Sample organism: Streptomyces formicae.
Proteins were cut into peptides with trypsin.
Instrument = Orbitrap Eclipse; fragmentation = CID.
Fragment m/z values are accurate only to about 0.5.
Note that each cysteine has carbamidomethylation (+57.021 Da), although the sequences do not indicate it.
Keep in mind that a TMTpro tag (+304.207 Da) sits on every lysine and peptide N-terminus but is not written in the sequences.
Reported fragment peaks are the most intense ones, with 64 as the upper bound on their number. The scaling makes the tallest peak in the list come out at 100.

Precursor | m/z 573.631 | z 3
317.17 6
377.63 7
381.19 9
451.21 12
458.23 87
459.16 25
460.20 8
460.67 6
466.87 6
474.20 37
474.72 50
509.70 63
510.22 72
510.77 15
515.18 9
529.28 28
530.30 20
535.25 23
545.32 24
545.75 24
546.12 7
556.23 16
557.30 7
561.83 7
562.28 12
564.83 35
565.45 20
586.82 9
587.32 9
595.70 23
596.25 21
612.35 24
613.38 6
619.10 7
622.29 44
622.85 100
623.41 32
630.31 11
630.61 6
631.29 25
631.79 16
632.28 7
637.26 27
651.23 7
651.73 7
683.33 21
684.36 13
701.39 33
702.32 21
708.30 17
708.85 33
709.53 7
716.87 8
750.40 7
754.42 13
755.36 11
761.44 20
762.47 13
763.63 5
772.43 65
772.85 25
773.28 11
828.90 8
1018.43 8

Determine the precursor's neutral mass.
The neutral mass is 1717.871 Da, from (m/z − 1.00728) × 3.

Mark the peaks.
458.23 y4+ | 459.16 y4+ isotope | 510.22 b6++ | 529.28 y5+ | 545.32 b7++ | 586.82 b8-H2O++ | 612.35 y6-H2O+ | 613.38 y6-H2O+ isotope | 622.29 b9-H2O++ | 630.31 y6+ | 631.29 b9++ | 683.33 y7-H2O+ | 701.39 y7+ | 754.42 y8-H2O+ | 761.44 b4+ | 762.47 b4+ isotope | 772.43 y8+ | 772.85 b12++ | 1018.43 b6+

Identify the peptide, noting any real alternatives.
  AQEQWAATAPADR (confidence 99%)

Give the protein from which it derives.
Aldehyde dehydrogenase in hypothetical Actinobacterial gene cluster (KY5_1407c, A0A291Q4K5), residues 34 to 46.

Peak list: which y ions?
y4, y5, y6, y7 and y8.

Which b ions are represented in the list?
b4, b6, b7, b9 and b12.